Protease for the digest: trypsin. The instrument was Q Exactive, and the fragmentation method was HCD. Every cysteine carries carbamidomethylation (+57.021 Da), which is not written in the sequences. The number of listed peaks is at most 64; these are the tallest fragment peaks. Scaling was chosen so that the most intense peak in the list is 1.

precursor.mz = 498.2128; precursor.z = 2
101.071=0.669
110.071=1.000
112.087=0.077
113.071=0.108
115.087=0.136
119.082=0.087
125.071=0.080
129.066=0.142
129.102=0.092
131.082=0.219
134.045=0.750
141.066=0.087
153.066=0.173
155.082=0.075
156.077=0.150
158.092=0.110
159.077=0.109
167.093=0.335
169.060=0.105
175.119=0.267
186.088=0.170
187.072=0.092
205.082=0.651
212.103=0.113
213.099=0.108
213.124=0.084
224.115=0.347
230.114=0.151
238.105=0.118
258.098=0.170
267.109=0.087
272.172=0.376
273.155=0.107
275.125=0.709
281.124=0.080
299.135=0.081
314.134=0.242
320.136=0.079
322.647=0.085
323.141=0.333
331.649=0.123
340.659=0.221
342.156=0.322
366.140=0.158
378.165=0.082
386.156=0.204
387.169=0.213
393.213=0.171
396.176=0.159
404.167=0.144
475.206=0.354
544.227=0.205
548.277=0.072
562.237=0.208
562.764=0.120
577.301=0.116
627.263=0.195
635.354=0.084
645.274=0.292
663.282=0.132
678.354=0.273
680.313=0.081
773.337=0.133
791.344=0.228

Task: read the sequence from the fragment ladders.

Charge 2+ and m/z 498.2128 put the neutral mass of the precursor at 994.411 Da.

b series read N-terminus first; origin at a proton (1.007):
b2 275.125: +274.118 = a mass that would fit H + H
b3 404.167: +129.042 = E
b4 475.206: +71.039 = A
b5 562.237: +87.031 = S
b6 663.282: +101.045 = T
b7 791.344: +128.062 = Q
Remaining mass between the last b ion and MH+ - H2O: 186.06 = a gap, perhaps W, or A + D, or E + G

These steps get as far as [274.118]EASTQ[186.06], leaving the gaps open.

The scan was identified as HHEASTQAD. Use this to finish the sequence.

The gap of 274.118 is HH, calculated 274.118.
The gap of 186.06 is AD, calculated 186.064.
Peptide mass: 994.410 Da (calculated).

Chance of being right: 99%
Marked peaks:
mz,ion
110.071,imm. H
134.045,y1
275.125,b2
101.071,imm. Q
205.082,y2
475.206,b4
323.141,b6-H2O++
645.274,b6-H2O
791.344,b7
131.082,int AS-CO
387.169,b7-H2O++
562.237,b5
544.227,b5-H2O
386.156,b3-H2O
396.176,b7++
230.114,int TQ
404.167,b3
773.337,b7-H2O
663.282,b6
238.105,b4++
212.103,int TQ-H2O
159.077,int AS
187.072,y2-H2O
267.109,int HE
141.066,int AS-H2O